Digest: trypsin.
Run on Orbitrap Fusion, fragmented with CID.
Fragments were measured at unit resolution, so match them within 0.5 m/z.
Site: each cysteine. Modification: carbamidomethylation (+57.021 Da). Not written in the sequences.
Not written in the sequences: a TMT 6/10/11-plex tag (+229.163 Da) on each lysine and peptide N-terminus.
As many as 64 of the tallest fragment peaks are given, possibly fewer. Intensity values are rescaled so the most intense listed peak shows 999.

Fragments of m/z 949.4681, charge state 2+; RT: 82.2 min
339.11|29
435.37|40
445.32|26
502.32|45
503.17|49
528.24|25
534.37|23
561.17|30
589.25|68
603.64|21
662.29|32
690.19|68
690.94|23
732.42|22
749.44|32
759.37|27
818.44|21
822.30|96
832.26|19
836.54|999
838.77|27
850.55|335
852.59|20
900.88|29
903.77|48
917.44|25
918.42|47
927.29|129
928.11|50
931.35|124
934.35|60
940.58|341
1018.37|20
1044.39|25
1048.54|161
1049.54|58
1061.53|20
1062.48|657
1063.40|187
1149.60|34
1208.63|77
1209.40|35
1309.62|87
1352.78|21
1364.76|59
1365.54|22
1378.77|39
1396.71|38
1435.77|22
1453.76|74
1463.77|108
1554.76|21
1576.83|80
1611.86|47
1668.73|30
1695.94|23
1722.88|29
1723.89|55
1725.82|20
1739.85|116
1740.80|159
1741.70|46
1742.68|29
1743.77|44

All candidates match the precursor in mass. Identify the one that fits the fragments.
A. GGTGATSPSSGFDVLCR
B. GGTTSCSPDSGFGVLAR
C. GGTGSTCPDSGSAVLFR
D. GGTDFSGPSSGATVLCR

Which one? C, GGTGSTCPDSGSAVLFR. Matches (b and y ions) = 8 for A, 8 for B, 22 for C and 5 for D.

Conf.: 0.99
Identified fragments: 435.37 y3 | 445.32 b3 | 502.32 b4 | 534.37 y4 | 589.25 b5 | 662.29 a6 | 732.42 y7-NH3 | 749.44 y7 | 818.44 y8-H2O | 822.30 a7 | 832.26 b7-H2O | 836.54 y8 | 850.55 b7 | 940.58 p-H2O(2+) | 1044.39 b9-H2O | 1048.54 y10 | 1049.54 y10 M+1 | 1062.48 b9 | 1063.40 b9 M+1 | 1149.60 b10 | 1208.63 y11 | 1309.62 y12 | 1364.76 b13 | 1378.77 y13-H2O | 1396.71 y13 | 1453.76 y14 | 1463.77 b14 | 1554.76 y15 | 1576.83 b15 | 1611.86 y16 | 1695.94 a16 | 1723.89 b16